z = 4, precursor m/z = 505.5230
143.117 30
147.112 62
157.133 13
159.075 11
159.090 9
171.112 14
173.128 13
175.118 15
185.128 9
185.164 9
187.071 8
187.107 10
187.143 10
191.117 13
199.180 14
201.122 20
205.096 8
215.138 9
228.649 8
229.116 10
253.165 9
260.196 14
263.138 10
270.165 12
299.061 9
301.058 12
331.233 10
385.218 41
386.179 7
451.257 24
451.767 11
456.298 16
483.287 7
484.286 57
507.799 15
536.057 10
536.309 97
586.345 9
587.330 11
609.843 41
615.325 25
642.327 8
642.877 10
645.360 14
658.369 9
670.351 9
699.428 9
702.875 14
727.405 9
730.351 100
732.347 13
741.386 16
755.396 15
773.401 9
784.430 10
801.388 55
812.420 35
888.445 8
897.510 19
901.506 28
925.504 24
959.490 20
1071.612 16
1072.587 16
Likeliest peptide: LRDVMDAFGIVERGEAIK, very high, 99%
Mods: none; Monoisotopic mass: 2018.0619 Da; Explained intensity: 63%; Measured neutral mass: 2018.063 Da
Peak identities:
143.117 30 int GI-CO
147.112 62 y1
157.133 13 int AI-CO
159.075 11 int DA-CO
159.090 9 ?
171.112 14 int GI
173.128 13 ?
175.118 15 ?
185.128 9 int AI
185.164 9 ?
187.071 8 int DA
187.107 10 ?
187.143 10 ?
191.117 13 ?
199.180 14 ?
201.122 20 int VE-CO
205.096 8 int FG
215.138 9 ?
228.649 8 ?
229.116 10 int VE
253.165 9 b2-NH3
260.196 14 y2
263.138 10 ?
270.165 12 ?
299.061 9 ?
301.058 12 ?
331.233 10 y3
385.218 41 b3
386.179 7 ?
451.257 24 y8 2+
451.767 11 ?
456.298 16 ?
483.287 7 ?
484.286 57 b4
507.799 15 y9 2+
536.057 10 ?
536.309 97 y10 2+
586.345 9 ?
587.330 11 a5
609.843 41 y11 2+
615.325 25 b5
642.327 8 ?
642.877 10 ?
645.360 14 y12 2+
658.369 9 ?
670.351 9 ?
699.428 9 ?
702.875 14 y13 2+
727.405 9 ?
730.351 100 b6
732.347 13 ?
741.386 16 ?
755.396 15 ?
773.401 9 ?
784.430 10 y7-H2O
801.388 55 b7
812.420 35 ?
888.445 8 ?
897.510 19 ?
901.506 28 y8
925.504 24 ?
959.490 20 ?
1071.612 16 y10
1072.587 16 ?

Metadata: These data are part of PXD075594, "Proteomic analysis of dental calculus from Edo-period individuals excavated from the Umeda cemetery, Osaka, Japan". Protease used: trypsin. Precursors were fragmented using HCD; instrument: Q Exactive Plus.